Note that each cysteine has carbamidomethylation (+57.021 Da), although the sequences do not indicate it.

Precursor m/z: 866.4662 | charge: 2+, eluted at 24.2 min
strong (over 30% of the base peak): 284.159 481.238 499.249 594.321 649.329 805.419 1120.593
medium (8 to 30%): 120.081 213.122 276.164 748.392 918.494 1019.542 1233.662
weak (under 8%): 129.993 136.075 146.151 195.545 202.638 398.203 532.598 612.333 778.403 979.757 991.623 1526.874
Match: (+27.99)-LAANTLTTLGVPFETR (prob. 90%)
PTMs: formylation on the N-terminus; Molecular formula: C77H126N20O25; Calculated mass: 1730.9203 Da; Error: -1.4 ppm; Explained intensity: 90%; Bond coverage: 11 of 15; Protein: Bifunctional purine synthesis protein purC/E (purC/E, Q54QE4); Position in protein: 381-396; Protein's organism: Dictyostelium discoideum; Neutral mass: 1730.918 Da
Labelled peaks: 120.08 imm F | 213.12 b2 | 276.16 y2 | 284.16 b3 | 398.20 b4 | 481.24 b5-18 | 499.25 b5 | 594.32 b6-18 | 612.33 b6 | 649.33 y5 | 748.39 y6 | 805.42 y7 | 918.49 y8 | 1019.54 y9 | 1120.59 y10 | 1233.66 y11

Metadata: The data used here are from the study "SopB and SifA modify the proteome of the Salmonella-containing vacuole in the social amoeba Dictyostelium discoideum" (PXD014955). The study's record names Dictyostelium discoideum and Salmonella enterica subsp. enterica serovar Typhimurium str. 14028S. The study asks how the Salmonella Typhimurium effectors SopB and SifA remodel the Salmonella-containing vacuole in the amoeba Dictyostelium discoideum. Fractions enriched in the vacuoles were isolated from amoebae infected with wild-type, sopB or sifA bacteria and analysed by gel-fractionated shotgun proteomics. The sample: fraction: gel slice 3. Digested with trypsin. Fragment spectra were generated by HCD and measured on Q Exactive.